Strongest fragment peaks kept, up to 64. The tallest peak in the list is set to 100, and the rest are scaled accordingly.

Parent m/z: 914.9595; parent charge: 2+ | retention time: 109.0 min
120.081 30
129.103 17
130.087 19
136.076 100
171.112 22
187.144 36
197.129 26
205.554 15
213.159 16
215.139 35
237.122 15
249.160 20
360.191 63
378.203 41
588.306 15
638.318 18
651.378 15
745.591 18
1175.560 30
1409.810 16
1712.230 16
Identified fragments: y6 at 638.318, b2 at 215.139, b3 at 378.203, y1-18 at 129.103, y1-17 at 130.087, b2-18 at 197.129, b3-18 at 360.191, a2 at 187.144, int LV at 213.159, immonium F at 120.081, immonium Y at 136.076
Leading candidate: ITYLVPTQQM(+15.99)EAFSGK
Confidence: 0.60
Could also be: something else, 0.40
Precursor neutral mass: 1827.904 Da

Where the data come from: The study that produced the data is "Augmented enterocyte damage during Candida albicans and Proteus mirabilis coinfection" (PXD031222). The study's record names Candida albicans and Proteus mirabilis HI4320. The sample: strain: HI4320; medium: KBM cell culture medium; treatment: none (unconditioned medium); time: 5 h. Digestion: trypsin. Note that the instrument was Q Exactive HF.